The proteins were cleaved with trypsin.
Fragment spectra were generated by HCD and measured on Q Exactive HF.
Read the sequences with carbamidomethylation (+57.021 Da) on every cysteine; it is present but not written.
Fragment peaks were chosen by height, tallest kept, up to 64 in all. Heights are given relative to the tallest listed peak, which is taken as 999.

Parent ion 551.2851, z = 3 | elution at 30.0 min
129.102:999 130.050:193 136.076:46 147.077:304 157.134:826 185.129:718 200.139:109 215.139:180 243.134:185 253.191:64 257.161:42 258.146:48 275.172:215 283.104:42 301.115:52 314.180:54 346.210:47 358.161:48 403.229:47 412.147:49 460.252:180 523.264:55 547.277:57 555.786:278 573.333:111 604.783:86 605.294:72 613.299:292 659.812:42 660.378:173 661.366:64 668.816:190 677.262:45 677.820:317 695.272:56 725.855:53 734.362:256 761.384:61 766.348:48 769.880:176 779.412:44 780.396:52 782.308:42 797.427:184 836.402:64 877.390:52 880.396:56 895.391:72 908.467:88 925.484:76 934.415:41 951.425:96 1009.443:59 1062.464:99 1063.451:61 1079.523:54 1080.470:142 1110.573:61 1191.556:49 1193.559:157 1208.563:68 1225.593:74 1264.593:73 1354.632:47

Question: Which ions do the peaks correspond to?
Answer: {"147.077": "y1 +Q", "275.172": "y2 +K", "346.210": "y3 +A", "403.229": "y4 +G", "460.252": "y5 +G", "573.333": "y6 +L", "797.427": "y8 +HS", "925.484": "y9 +Q", "1110.573": "y11 +GQ", "555.786": "y11^2+", "1225.593": "y12 +D", "613.299": "y12^2+", "1354.632": "y13 +E", "677.820": "y13^2+", "734.362": "y14^2+ +I", "769.880": "y15^2+ +A", "185.129": "b2 +IA", "1079.523": "b10", "130.050": "y1-NH3", "257.161": "y2-H2O", "258.146": "y2-NH3", "779.412": "y8-H2O", "780.396": "y8-NH3", "908.467": "y9-NH3", "547.277": "y11-NH3^2+", "1208.563": "y12-NH3", "604.783": "y12-NH3^2+", "668.816": "y13-H2O^2+", "725.855": "y14-NH3^2+", "157.134": "a2", "200.139": "internal AK", "215.139": "internal IE-CO", "243.134": "internal IE", "301.115": "internal DGQ", "314.180": "internal GGAK", "358.161": "internal IED"}

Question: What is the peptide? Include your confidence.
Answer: IAIEDGQQHSLGGAKQ, 0.99

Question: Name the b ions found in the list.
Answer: b2 and b10.

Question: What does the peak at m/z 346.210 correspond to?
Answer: The identity of the m/z 346.210 peak is y3: the last 3 residues (AKQ), charge 1+.

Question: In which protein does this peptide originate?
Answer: Fibrinogen gamma chain (FGG, A0A8D1JIK3), residues 419 to 434.